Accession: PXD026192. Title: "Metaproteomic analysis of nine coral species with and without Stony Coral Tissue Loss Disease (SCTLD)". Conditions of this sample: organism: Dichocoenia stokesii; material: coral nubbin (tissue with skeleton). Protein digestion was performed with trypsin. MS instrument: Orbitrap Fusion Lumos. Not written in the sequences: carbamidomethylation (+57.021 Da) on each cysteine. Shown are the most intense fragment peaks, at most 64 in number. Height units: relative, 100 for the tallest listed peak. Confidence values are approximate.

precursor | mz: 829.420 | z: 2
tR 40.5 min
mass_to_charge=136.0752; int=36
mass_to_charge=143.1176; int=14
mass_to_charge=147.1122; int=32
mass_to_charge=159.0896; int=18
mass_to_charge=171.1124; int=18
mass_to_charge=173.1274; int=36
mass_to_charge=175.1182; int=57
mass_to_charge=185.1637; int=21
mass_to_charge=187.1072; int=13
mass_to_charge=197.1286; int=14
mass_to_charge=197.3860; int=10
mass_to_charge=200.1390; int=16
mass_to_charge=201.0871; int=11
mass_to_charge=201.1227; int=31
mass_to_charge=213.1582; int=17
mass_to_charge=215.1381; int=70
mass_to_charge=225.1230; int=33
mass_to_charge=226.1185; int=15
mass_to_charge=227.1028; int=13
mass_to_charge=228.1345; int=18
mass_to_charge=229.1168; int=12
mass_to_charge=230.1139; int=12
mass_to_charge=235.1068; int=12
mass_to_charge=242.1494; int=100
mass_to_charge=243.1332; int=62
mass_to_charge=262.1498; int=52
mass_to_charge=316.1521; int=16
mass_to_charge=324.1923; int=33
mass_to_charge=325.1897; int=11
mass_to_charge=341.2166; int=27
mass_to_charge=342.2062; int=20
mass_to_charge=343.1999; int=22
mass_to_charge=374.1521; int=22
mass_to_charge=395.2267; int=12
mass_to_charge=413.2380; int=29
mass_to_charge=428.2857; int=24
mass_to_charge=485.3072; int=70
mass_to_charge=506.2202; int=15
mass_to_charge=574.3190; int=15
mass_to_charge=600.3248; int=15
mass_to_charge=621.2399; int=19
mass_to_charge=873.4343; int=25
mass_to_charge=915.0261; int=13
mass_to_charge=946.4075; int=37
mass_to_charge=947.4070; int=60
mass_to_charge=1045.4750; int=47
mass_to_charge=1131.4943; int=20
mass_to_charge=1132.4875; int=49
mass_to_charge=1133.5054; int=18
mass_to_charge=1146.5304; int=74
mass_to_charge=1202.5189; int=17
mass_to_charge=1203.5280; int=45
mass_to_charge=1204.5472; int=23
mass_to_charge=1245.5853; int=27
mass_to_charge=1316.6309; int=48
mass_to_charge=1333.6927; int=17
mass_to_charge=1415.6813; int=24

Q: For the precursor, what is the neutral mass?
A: 1656.825 Da, obtained as 2 × (m/z − 1.00728).

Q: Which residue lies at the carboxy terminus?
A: Lysine, i.e. K.

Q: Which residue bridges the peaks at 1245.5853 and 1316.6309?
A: The gap equals 71.0456 and corresponds to alanine (A), which has a residue mass of 71.0371.

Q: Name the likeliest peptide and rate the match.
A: EIVAVTGDGTN[+0.9840]DGPALK, 95%

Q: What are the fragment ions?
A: {"147.1122": "y(1)", "215.1381": "a(2)", "225.1230": "b(2)-H2O", "226.1185": "int(GPA)", "243.1332": "b(2)", "324.1923": "b(3)-H2O", "395.2267": "b(4)-H2O", "413.2380": "b(4)", "428.2857": "y(4)", "485.3072": "y(5)", "873.4343": "y(9)", "1045.4750": "y(11)", "1146.5304": "y(12)", "1245.5853": "y(13)", "1316.6309": "y(14)"}

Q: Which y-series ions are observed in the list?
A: y1, y4, y5, y9, y11, y12, y13 and y14.

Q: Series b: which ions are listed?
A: b2 and b4.

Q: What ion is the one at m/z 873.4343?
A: m/z 873.4343 is labelled y(9), which refers to the last 9 residues (GTNDGPALK), charge 1+.